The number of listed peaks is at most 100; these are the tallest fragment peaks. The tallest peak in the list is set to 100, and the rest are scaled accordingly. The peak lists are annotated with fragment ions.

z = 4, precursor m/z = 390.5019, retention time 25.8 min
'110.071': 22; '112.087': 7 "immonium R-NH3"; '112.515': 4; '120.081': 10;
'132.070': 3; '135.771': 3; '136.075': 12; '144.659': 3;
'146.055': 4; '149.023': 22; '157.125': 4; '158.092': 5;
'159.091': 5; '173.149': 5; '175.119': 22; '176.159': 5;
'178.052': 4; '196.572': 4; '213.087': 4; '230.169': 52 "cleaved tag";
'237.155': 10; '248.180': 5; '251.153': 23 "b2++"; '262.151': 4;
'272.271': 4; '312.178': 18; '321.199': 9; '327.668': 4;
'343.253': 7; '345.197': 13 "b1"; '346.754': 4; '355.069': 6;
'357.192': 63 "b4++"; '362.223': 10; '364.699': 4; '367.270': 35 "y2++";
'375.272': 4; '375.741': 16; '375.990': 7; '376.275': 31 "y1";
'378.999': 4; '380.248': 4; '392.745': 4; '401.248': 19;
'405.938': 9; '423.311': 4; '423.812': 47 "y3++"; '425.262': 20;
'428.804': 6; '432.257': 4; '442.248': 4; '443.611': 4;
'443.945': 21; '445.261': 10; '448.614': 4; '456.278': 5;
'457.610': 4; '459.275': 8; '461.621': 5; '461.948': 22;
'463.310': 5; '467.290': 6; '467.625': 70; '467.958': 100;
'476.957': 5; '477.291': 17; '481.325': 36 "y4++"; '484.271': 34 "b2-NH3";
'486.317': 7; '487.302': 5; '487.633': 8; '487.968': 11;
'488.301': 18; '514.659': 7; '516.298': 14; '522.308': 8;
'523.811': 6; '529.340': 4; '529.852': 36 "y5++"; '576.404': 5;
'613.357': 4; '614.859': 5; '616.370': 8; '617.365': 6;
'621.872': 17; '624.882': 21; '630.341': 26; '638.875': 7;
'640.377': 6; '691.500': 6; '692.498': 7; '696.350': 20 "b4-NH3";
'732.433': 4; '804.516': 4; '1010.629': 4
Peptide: [TMT6plex]-DRPDIK[TMT6plex]K[TMT6plex] (confidence 99%)
Theoretical neutral mass: 1557.9811 Da | Mass error: -1.7 ppm | Intensity explained: 32% | Precursor neutral mass: 1557.978 Da | Order not fixed by the main ion series: none

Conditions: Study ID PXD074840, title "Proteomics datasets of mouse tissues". Species: Mus musculus. Sample conditions: strain: C57BL/6N; sex: male and female mixed in TMT set. Protein cleavage by trypsin. Data were collected with HCD fragmentation on Orbitrap Exploris 240.